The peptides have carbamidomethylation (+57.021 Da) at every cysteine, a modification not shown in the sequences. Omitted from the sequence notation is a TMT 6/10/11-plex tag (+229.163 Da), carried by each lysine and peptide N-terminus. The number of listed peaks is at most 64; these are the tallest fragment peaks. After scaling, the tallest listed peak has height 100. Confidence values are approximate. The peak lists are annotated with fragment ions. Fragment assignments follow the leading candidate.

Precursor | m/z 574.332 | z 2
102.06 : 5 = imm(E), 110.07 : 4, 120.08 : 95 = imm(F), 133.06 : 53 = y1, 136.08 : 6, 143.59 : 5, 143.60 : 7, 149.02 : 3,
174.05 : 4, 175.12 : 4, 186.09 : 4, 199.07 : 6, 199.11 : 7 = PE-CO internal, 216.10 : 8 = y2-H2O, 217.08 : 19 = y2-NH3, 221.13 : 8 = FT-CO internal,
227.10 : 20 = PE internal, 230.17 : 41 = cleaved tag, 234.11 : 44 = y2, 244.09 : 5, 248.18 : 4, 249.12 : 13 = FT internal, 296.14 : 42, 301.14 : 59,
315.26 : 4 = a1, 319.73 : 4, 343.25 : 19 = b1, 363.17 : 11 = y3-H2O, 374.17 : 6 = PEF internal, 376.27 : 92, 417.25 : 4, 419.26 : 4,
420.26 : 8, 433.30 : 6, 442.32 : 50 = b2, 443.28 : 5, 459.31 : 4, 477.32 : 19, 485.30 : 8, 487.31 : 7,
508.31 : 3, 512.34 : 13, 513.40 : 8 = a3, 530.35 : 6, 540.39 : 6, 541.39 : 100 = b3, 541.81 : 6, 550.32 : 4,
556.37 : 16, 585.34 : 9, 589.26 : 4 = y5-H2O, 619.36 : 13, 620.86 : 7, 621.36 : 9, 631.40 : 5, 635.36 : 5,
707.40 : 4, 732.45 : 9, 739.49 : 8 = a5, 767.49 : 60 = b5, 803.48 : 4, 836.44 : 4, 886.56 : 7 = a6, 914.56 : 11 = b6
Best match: LVVPEFTN
Certainty: very strong
Could also be: -
Chemical formula: C51[13C]4H87N10[15N]O15; Theoretical neutral mass: 1146.6488 Da; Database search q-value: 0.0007; Termini: one end was not made by the enzyme; Stretches of unproven order: P4-E5

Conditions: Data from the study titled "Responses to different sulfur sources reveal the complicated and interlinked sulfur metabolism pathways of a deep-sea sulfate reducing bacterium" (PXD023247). Taxon: Oceanidesulfovibrio marinus. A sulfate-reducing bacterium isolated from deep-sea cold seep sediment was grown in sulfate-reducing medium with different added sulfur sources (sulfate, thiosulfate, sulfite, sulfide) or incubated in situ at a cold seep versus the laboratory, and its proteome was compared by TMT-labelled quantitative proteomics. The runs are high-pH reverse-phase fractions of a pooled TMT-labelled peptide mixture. Peptides were produced with trypsin as the protease. Note that the data were acquired on Q Exactive Plus with HCD fragmentation.